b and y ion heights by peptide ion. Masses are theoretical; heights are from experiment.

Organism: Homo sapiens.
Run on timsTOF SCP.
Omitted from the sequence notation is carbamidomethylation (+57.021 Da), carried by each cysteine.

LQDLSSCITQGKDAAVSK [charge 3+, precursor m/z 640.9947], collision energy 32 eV
234.14:69 y2
242.15:41 b2
333.21:27 y3
357.18:100 b3
359.71:64 y7²⁺
404.25:26 y4
452.25:28 y9²⁺
470.26:27 b4
475.29:6 y5
502.77:45 y10²⁺
590.31:40 y6
639.33:90 y12²⁺
666.33:5 b12²⁺
682.85:33 y13²⁺
718.41:33 y7
726.36:93 y14²⁺
775.43:13 y8
782.90:43 y15²⁺
804.36:27 b7
840.42:56 y16²⁺
844.42:17 b16²⁺
887.94:43 b17²⁺
903.49:46 y9
904.45:34 y17²⁺
917.44:32 b8
1004.54:21 y10
1117.62:26 y11

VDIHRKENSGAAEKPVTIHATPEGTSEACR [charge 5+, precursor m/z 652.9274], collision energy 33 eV
335.15:47 y2
406.19:100 y3
439.75:66 b7²⁺
503.72:52 y9²⁺
535.23:41 y4
604.31:73 b11²⁺
621.35:35 b5
622.26:39 y5
639.83:22 b12²⁺
658.29:34 y12²⁺
723.31:36 y6
749.44:55 b6
768.40:85 b14²⁺
780.33:34 y7
863.41:66 y16²⁺
916.98:43 b17²⁺
1006.43:29 y9

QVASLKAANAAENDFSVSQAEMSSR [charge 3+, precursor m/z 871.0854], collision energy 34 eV
228.13:58 b2
262.15:37 y2
299.17:25 b3
349.18:35 y3
386.20:53 b4
477.77:65 b10²⁺
480.22:48 y4
497.73:70 y9²⁺
499.29:28 b5
577.81:40 b12²⁺
609.27:61 y5
614.78:52 y11²⁺
627.38:33 b6
634.83:44 b13²⁺
672.30:45 y12²⁺
680.30:59 y6
692.35:72 b14²⁺
698.42:28 b7
729.32:39 y13²⁺
765.88:89 b15²⁺
769.46:23 b8
793.84:49 y14²⁺
808.36:52 y7
809.40:62 b16²⁺
858.93:39 b17²⁺
883.50:28 b9
895.39:100 y8
902.45:18 b18²⁺
954.54:48 b10
966.48:15 b19²⁺
994.46:45 y9
1025.57:32 b11
1066.52:41 b21²⁺
1081.49:17 y10
1154.62:42 b12
1228.56:26 y11
1268.66:15 b13

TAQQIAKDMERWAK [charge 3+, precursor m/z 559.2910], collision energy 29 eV
218.15:34 y2
301.15:100 b3
371.22:9 b7²⁺
404.23:49 y3
410.71:52 y6²⁺
428.73:42 b8²⁺
429.21:27 b4
468.22:41 y7²⁺
532.27:44 y8²⁺
542.29:46 b5
560.33:36 y4
567.79:37 y9²⁺
613.33:31 b6
624.33:24 y10²⁺
688.36:44 y11²⁺
689.37:83 y5
752.39:26 y12²⁺
765.38:37 b13²⁺
787.91:37 y13²⁺
820.41:51 y6
856.45:11 b8
935.44:26 y7
1063.54:56 y8
1134.57:15 y9
1247.66:30 y10